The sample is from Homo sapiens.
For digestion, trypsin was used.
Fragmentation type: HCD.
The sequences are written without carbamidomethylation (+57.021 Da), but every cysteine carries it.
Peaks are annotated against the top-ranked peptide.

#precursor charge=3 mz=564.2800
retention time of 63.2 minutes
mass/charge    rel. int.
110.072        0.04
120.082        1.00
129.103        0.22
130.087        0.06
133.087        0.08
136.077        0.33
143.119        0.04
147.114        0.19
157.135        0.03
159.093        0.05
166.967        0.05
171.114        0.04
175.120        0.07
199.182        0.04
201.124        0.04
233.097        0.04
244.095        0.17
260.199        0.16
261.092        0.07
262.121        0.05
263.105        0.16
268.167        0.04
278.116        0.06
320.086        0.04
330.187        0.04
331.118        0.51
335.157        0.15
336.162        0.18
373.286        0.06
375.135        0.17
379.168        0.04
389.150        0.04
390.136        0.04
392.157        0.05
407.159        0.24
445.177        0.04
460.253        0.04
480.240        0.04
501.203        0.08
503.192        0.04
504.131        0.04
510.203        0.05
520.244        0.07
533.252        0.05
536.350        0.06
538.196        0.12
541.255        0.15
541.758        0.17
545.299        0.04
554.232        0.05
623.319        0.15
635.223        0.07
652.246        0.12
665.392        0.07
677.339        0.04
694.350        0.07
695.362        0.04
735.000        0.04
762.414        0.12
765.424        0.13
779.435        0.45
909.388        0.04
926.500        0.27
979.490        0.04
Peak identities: 147.114 (y1) | 260.199 (y2) | 373.286 (y3) | 536.350 (y4) | 665.392 (y5) | 779.435 (y6) | 926.500 (y7) | 261.092 (b2) | 375.135 (b3) | 538.196 (b4) | 652.246 (b5) | 129.103 (y1-H2O) | 130.087 (y1-NH3) | 762.414 (y6-NH3) | 635.223 (b5-NH3) | 233.097 (a2) | 510.203 (a4) | 244.095 (int. EN) | 262.121 (int. FN) | 278.116 (int. NY) | 389.150 (int. ENY-H2O) | 392.157 (int. NYN) | 407.159 (int. ENY) | 520.244 (int. NEYI) | 554.232 (int. FNEY) | 120.082 (F immonium) | 136.077 (Y immonium)
Shortlist: {"MENYNIFNEYILK": "99%"}
Formula: C78H115N17O23S
Calculated mass: 1689.8072 Da
From protein: Thyrotropin-releasing hormone-degrading ectoenzyme (TRHDE, Q9UKU6)
Position in protein: 816-828
Organism: Homo sapiens
Neutral mass: 1689.818 Da
Order taken from the database: M1-E2